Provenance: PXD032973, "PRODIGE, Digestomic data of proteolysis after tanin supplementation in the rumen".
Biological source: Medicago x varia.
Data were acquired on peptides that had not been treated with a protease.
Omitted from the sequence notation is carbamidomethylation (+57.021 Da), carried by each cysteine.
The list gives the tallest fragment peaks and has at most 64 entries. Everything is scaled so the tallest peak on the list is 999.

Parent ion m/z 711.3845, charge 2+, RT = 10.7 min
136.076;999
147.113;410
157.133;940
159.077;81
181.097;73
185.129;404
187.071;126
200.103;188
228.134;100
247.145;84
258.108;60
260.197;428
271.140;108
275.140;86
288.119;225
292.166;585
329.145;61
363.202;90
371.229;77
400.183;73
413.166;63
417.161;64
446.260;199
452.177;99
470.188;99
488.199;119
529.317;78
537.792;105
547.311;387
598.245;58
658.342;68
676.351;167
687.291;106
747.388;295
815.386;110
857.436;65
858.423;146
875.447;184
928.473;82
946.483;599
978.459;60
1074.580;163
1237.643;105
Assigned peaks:
136.076: imm(Y)
147.113: y1+
157.133: a2+
159.077: internal TG
185.129: b2+
187.071: internal GE
200.103: internal AQ
260.197: y2+
271.140: internal AQA
288.119: internal ETG
292.166: internal YK
329.145: internal QAE
363.202: internal YKA
371.229: y3-H2O+
400.183: internal AQAE
417.161: internal ETGE
446.260: y4+
529.317: b5-H2O+
537.792: y10++
547.311: y5+
658.342: y6-H2O+
676.351: y6+
747.388: y7+
928.473: y9-H2O+
946.483: y9+
1074.580: y10+
1237.643: y11+
Best candidate: AIYKAQAETGEIK
Probability: 99%
Mods: none; Molecular formula: C63H104N16O21; Calculated monoisotopic mass: 1420.7562 Da; Mass error: -1.2 ppm; Backbone bonds with an ion: 9 of 12; Neutral mass: 1420.754 Da; Order not fixed by the main ion series: A1-I2, A5-Q6, G10-E11